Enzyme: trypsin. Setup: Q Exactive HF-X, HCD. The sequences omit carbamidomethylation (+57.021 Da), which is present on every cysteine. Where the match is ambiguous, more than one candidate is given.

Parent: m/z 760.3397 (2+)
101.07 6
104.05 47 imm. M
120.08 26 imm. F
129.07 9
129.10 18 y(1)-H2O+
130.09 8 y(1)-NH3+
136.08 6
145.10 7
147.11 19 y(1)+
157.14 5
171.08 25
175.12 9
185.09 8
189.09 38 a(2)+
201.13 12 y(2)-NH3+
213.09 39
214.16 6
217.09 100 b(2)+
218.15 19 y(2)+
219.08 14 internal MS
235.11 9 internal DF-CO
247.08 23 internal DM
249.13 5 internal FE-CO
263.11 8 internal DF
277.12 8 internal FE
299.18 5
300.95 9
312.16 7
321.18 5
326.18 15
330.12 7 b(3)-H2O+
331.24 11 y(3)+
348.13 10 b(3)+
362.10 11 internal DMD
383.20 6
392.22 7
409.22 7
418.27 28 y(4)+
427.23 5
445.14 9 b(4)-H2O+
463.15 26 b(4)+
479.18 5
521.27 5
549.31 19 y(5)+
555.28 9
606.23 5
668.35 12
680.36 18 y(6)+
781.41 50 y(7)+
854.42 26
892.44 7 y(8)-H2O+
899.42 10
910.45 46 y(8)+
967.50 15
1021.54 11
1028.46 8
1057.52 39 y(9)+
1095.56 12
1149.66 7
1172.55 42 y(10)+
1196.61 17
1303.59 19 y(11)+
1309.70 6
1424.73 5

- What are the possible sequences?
  TDMDFETMMSLAK 0.99

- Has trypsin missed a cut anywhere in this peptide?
  No site was missed.